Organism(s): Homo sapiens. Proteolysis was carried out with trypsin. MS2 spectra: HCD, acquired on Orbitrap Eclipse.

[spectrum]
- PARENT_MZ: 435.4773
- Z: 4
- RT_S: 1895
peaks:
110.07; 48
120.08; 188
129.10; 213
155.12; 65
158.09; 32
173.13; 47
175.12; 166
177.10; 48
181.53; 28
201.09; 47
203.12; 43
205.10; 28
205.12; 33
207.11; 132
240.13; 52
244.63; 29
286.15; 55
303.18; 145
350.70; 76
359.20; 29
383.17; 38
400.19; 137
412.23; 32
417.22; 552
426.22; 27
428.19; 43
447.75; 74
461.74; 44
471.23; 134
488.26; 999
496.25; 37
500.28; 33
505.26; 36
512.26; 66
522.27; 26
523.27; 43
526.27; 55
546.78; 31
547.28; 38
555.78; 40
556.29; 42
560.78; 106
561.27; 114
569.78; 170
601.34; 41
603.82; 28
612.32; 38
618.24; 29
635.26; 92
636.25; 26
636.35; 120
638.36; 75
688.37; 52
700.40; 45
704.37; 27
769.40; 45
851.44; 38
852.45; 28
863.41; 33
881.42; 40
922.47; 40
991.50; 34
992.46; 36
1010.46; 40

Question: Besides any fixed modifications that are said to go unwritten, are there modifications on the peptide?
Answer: No, there is none to report.

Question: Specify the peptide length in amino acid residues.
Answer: It has 16 residues.

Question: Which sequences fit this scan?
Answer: KEGGKFGFAESIANQR (prob. 99%)

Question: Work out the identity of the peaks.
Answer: {"immonium F": 120.08, "y1-NH3": 158.09, "y1": 175.12, "internal FG-CO": 177.10, "internal AE": 201.09, "internal FG": 205.10, "b2-H2O": 240.13, "y4^2": 244.63, "y2-NH3": 286.15, "y2": 303.18, "y3-NH3": 400.19, "y3": 417.22, "b8^2": 426.22, "b9^2": 461.74, "y4-NH3": 471.23, "y4": 488.26, "b5": 500.28, "b15^3": 522.27, "b10^2": 526.27, "y10^2": 546.78, "y10^2 isotope": 547.28, "b11-H2O^2": 560.78, "b11-NH3^2": 561.27, "b11^2": 569.78, "y5": 601.34, "y6": 688.37, "b7": 704.37, "b8": 851.44, "b9": 922.47}